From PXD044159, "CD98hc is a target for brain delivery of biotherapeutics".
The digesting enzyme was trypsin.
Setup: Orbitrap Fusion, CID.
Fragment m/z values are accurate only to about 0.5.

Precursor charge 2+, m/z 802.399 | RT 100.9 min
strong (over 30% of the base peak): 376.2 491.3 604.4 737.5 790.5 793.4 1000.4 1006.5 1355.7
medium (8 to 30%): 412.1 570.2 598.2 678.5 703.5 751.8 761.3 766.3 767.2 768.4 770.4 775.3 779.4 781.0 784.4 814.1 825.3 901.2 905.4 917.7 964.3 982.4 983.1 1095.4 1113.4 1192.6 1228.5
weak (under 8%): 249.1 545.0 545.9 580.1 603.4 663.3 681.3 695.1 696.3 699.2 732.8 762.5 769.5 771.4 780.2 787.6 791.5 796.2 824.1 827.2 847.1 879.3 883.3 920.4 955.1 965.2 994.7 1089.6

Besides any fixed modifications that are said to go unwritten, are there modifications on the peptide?
Yes, this peptide has oxidation on M2 and a TMT 6/10/11-plex tag on K11.

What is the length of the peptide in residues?
It has 11 residues.

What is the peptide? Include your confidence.
TM[+15.9949]YWTDSVLDK[+229.1629]
Confidence: 99%
Other contenders: n/a

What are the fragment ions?
  376.2 y1 +K[+229.1629]
  491.3 y2 +D
  604.4 y3 +L
  703.5 y4 +V
  790.5 y5 +S
  905.4 y6 +D
  1006.5 y7 +T
  1192.6 y8 +W
  1355.7 y9 +Y
  678.5 y9(2+)
  751.8 y10(2+) +M[+15.9949]
  249.1 b2 +TM[+15.9949]
  412.1 b3 +Y
  598.2 b4 +W
  699.2 b5 +T
  901.2 b7 +DS
  1000.4 b8 +V
  1113.4 b9 +L
  1228.5 b10 +D
  580.1 b4-H2O
  681.3 b5-H2O
  796.2 b6-H2O
  883.3 b7-H2O
  982.4 b8-H2O
  1095.4 b9-H2O
  570.2 a4
  793.4 parent-H2O(2+)
  791.5 y5 isotope

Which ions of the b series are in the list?
b2, b3, b4, b5, b7, b8, b9 and b10.